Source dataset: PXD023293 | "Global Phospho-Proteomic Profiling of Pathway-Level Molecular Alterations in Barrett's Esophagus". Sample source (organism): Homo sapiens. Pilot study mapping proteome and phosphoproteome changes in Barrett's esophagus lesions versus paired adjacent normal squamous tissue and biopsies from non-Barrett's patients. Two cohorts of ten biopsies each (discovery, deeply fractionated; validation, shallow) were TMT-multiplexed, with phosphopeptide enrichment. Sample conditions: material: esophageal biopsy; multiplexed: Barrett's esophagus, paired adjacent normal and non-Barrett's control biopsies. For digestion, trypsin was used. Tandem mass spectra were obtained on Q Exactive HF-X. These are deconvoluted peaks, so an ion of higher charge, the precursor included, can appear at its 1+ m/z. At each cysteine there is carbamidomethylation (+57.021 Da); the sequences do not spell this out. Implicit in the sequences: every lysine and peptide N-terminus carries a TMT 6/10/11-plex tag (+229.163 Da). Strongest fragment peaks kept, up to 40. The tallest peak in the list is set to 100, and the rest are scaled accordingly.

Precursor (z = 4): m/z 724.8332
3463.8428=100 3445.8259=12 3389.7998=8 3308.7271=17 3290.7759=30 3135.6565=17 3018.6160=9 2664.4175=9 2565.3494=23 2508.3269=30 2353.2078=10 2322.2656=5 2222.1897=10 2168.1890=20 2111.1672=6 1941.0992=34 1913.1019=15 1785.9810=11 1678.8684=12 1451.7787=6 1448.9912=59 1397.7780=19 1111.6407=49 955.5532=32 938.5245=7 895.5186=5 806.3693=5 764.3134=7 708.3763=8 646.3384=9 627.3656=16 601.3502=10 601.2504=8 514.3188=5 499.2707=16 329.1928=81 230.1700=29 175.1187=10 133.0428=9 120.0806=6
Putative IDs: {"GPDFCPQKCPNNMQYHECR": 0.90}
PTMs: only the fixed ones | Calculated monoisotopic mass: 2895.3079 Da | Mass error: -1.4 ppm | Cleavages seen: 6 of 18 | Order not shown by the fragments: G1-D3, P6-Q14, H16-C18
Ions assigned: y1+ 175.1187, y4+ 601.2504, y5+ 764.3134, b3+ 499.2707, b4+ 646.3384, b5+ 806.3693, imm(F) 120.0806, imm(C(cam)) 133.0428, intact tag 230.1700